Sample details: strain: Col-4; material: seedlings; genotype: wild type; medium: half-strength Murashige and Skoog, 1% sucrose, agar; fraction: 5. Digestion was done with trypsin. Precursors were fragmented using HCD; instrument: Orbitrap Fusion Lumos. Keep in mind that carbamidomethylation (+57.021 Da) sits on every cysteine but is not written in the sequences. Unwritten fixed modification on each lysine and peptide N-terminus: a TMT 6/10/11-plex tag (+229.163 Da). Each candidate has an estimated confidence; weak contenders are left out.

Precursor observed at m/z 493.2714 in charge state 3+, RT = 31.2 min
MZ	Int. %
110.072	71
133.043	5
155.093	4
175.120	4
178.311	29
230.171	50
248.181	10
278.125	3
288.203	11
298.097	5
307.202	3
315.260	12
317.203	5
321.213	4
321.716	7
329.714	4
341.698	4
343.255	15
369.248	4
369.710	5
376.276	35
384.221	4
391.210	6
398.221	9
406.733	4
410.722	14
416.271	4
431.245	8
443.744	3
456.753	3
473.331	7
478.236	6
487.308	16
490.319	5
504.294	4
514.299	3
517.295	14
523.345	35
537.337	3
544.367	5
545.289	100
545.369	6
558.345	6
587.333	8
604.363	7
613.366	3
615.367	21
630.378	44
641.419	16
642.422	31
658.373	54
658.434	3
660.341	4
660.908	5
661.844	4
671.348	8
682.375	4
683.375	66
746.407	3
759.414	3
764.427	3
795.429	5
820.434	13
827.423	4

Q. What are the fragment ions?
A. y1+ +K (376.276) | y2+ +F (523.345) | y3+ +C (683.375) | y4+ +H (820.434) | y4++ (410.722) | b1+ +S (317.203) | b3+ +GG (431.245) | b4+ +N (545.289) | b5+ +I (658.373) | b6+ +H (795.429) | b6++ (398.221) | b7++ +C (478.236) | a4+ (517.295) | a5+ (630.378) | internal HC (298.097) | Imm-H (110.072) | Imm-C(cam) (133.043) | whole tag (230.171)

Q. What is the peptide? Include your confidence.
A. SGGNIHCFK
Est. probability: 99%